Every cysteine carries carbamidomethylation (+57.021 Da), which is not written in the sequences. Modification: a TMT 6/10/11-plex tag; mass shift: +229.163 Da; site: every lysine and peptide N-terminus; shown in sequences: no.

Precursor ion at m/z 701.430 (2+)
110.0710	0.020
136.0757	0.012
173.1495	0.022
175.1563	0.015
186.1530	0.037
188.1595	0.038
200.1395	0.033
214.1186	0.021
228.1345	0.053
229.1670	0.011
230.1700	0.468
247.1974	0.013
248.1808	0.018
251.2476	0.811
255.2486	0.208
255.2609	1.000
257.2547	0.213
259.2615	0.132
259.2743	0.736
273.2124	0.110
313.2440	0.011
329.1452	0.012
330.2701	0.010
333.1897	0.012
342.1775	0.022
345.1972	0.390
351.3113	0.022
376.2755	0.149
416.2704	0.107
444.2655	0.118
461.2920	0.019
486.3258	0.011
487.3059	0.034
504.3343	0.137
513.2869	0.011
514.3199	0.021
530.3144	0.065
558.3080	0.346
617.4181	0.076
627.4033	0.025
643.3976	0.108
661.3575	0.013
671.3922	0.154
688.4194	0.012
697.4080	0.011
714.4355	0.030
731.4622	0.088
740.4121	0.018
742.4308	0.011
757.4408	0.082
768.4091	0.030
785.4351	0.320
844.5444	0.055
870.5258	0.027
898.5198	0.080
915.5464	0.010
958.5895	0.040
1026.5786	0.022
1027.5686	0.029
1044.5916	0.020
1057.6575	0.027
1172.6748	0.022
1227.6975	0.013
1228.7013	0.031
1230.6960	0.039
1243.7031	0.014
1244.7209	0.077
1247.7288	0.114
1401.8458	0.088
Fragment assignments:
376.2755	y1+
504.3343	y2+
617.4181	y3+
731.4622	y4+
844.5444	y5+
958.5895	y6+
1057.6575	y7+
345.1972	b1+
444.2655	b2+
558.3080	b3+
671.3922	b4+
785.4351	b5+
898.5198	b6+
1026.5786	b7+
486.3258	y2-H2O+
487.3059	y2-NH3+
714.4355	y4-NH3+
768.4091	b5-NH3+
416.2704	a2+
530.3144	a3+
643.3976	a4+
757.4408	a5+
870.5258	a6+
1401.8458	prec+
342.1775	int NLN
230.1700	intact tag
Peptide matches:
* DVNLNIQK [0.99]
Mods: only the fixed ones; Backbone bonds with an ion: 7 of 7; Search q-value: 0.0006; Species: Mytilus galloprovincialis; Residues whose order the peaks leave open: none

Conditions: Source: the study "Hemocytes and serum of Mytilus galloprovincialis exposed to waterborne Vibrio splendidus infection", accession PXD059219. The sample was taken from Mytilus galloprovincialis. Mediterranean mussels were challenged with waterborne Vibrio splendidus for 24 hours and hemolymph proteomes were compared with unchallenged controls. Hemocytes and serum were analysed separately, each as a TMT 10-plex of 5 control and 5 infected pools, fractionated into 8 high-pH fractions. Sample details: run type: fraction series; material: hemocytes; tmt mix: 5 control and 5 Vibrio splendidus infected pools; fraction: high pH fraction 5. Peptides were produced with trypsin as the protease. Mass spectrometer: LTQ Orbitrap Elite.